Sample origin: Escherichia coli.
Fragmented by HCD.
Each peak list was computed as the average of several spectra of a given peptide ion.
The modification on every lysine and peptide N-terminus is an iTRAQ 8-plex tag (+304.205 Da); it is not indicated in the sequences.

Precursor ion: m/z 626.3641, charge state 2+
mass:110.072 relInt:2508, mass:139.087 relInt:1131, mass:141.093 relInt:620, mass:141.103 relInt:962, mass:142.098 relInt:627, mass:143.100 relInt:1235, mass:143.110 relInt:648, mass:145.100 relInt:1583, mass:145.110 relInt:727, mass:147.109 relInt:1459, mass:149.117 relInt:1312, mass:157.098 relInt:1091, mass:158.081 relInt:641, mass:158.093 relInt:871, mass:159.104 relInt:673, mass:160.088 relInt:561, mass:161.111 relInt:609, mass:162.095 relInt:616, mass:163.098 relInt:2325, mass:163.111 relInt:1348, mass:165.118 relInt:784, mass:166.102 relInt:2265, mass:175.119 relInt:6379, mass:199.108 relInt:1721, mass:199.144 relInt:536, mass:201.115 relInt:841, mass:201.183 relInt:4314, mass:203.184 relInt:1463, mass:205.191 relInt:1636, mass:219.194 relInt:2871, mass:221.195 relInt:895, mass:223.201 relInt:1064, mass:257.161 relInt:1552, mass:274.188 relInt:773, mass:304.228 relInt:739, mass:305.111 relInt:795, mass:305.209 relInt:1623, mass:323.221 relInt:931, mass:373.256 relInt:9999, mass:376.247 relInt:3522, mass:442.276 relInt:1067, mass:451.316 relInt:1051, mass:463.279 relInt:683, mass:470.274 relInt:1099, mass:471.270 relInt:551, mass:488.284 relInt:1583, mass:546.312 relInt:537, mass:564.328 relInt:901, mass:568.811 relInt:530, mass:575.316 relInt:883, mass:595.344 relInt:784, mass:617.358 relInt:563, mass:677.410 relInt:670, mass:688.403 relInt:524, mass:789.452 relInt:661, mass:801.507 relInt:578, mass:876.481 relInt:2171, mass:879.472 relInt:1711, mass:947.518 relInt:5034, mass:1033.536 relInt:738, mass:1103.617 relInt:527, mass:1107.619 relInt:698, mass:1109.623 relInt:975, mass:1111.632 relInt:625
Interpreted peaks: y1-NH3+ (158.093) | y1+ (175.119) | y2-NH3+ (257.161) | y2+ (274.188) | whole tag (305.209) | y3+ (373.256) | b1+ (376.247) | b2+ (463.279) | y4-H2O+ (470.274) | y4-H2O+ 13C (471.270) | y4+ (488.284) | b3-H2O+ (546.312) | b3+ (564.328) | y5+ (575.316) | parent-H2O++ (617.358) | b4+ (677.410) | y6+ (688.403) | y7+ (789.452) | y8+ (876.481) | b6+ (879.472)
Candidate: ASTISN[Deamidated]VVR
Reliability: 99%
Elemental formula: C46[13C]7H94N15[15N]O18
Intensity explained: 41%
Source protein: ATP synthase subunit alpha (atpA, P0ABB0)
Stretches of unproven order: none